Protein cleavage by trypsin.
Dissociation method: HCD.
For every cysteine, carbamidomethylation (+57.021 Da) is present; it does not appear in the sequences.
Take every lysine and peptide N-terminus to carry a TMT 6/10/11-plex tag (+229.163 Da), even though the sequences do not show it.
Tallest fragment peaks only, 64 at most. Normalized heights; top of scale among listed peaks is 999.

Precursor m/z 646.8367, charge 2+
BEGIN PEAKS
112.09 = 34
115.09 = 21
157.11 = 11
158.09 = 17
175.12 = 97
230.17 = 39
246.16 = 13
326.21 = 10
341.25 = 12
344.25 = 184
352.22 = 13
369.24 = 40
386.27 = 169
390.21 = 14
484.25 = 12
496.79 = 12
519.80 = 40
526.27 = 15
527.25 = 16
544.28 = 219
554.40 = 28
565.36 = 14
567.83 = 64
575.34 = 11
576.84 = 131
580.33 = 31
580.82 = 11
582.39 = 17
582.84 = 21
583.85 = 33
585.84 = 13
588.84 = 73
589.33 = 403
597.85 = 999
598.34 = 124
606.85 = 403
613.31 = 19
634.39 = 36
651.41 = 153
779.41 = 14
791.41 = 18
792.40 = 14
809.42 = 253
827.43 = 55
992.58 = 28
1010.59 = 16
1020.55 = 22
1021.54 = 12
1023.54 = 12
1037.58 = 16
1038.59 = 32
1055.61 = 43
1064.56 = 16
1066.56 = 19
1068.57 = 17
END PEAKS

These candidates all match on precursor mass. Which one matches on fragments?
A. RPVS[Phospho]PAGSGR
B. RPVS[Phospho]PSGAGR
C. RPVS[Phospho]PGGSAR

C = RPVS[Phospho]PGGSAR. Matched b and y ions per candidate: 4 for A, 4 for B and 6 for C.

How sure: confident, 99%
Ions assigned: 175.12: y1, 246.16: y2, 390.21: y4, 544.28: y6, 386.27: b1, 582.39: b3, 157.11: y1-H2O, 158.09: y1-NH3, 526.27: y6-H2O, 527.25: y6-NH3, 613.31: y7-H3PO4, 809.42: y9-H3PO4, 565.36: b3-NH3, 651.41: b4-H3PO4, 554.40: a3, 597.85: prec-H3PO4 2+, 112.09: imm R-NH3, 230.17: whole tag